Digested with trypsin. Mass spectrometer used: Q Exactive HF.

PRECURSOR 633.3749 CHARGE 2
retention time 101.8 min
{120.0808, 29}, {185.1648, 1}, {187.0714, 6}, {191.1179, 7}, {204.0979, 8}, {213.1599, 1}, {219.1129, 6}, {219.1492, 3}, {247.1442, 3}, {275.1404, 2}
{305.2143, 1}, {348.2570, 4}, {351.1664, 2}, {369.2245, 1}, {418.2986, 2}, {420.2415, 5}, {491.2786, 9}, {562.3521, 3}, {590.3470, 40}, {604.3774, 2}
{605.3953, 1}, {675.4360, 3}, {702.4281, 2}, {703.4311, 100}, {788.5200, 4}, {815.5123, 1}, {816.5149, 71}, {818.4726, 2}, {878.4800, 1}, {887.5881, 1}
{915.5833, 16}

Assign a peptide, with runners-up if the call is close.
#1 (tmtpro)-DAVLLVFAN (secure)

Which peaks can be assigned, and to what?
y2	204.0979
y3	351.1664
b1	420.2415
b2	491.2786
b3	590.3470
b4	703.4311
b5	816.5149
b6	915.5833
y2-NH3	187.0714
a3	562.3521
a4	675.4360
a5	788.5200
a6	887.5881
VL-CO internal	185.1648
FA-CO internal	191.1179
VL internal	213.1599
FA internal	219.1129
VF-CO internal	219.1492
VF internal	247.1442
imm F	120.0808
cleaved tag	305.2143